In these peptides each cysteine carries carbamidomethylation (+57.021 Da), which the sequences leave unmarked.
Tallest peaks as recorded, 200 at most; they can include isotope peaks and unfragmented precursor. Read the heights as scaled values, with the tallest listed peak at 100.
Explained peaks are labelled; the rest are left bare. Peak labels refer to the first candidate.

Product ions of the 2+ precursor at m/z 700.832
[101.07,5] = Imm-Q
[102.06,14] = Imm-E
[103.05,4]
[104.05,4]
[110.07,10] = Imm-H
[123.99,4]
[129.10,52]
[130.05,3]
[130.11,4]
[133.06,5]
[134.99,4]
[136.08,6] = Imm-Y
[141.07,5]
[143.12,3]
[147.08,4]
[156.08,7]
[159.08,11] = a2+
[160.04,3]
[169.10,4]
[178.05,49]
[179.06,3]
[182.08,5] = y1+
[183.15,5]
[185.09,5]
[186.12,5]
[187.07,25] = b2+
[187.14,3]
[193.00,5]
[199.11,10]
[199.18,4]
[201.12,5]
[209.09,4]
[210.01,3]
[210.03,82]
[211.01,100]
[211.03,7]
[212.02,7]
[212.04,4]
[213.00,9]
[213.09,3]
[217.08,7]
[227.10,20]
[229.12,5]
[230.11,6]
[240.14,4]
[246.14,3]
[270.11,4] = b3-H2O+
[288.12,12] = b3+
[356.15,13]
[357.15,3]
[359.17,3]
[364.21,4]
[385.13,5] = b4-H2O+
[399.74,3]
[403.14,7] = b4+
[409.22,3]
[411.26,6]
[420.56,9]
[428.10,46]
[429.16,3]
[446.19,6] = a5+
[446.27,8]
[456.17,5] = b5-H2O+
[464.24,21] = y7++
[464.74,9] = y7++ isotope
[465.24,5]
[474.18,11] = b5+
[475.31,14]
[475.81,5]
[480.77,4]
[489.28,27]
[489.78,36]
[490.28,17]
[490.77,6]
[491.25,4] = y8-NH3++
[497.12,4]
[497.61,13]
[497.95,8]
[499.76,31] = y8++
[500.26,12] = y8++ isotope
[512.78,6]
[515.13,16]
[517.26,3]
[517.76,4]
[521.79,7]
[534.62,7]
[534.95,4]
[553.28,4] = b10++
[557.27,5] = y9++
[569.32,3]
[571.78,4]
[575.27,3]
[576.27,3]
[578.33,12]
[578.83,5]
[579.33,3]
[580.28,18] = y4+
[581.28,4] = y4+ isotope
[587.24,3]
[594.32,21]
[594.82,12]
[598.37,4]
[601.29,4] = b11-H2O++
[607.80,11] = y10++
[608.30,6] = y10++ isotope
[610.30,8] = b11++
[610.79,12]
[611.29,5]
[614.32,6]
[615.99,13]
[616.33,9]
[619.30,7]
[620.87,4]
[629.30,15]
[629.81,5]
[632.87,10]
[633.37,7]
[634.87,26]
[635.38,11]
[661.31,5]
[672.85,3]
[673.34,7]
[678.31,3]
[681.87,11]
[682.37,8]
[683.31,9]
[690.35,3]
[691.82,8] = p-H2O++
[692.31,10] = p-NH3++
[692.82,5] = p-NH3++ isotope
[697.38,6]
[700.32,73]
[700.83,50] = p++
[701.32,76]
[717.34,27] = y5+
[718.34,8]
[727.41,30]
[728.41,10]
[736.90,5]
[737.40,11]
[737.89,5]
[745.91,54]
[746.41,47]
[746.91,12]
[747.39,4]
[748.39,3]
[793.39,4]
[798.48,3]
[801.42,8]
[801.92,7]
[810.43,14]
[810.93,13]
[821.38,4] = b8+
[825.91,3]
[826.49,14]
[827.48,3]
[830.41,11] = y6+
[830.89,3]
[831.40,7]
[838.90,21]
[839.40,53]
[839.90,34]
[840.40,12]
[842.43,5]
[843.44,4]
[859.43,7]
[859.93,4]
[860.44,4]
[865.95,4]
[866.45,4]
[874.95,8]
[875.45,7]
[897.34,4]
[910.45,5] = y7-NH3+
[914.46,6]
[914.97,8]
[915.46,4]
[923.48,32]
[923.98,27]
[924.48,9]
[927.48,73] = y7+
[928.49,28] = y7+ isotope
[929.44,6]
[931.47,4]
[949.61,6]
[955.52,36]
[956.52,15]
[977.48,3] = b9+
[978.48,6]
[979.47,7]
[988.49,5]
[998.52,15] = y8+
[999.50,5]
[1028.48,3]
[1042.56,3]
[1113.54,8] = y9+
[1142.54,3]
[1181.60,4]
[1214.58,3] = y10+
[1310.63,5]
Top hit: GETDAPIHRQNY (prob. 99%)
Modifications: none
Molecular formula: C59H89N19O21
Calculated monoisotopic mass: 1399.6480 Da
Explained intensity: 22%
Source protein: Epoxide hydrolase 4 (EPHX4, Q8IUS5)

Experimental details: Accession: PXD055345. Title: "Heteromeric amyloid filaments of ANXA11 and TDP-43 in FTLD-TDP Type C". Species of origin: Homo sapiens. Sample details: material: prefrontal cortex, sarkosyl-insoluble filament extract; clinical group: FTLD-TDP type C; extract: sarkosyl-insoluble, chymotrypsin digest; fraction: 1. Digested with chymotrypsin. The fragmentation method was HCD, and the measurements were made on Q Exactive Plus.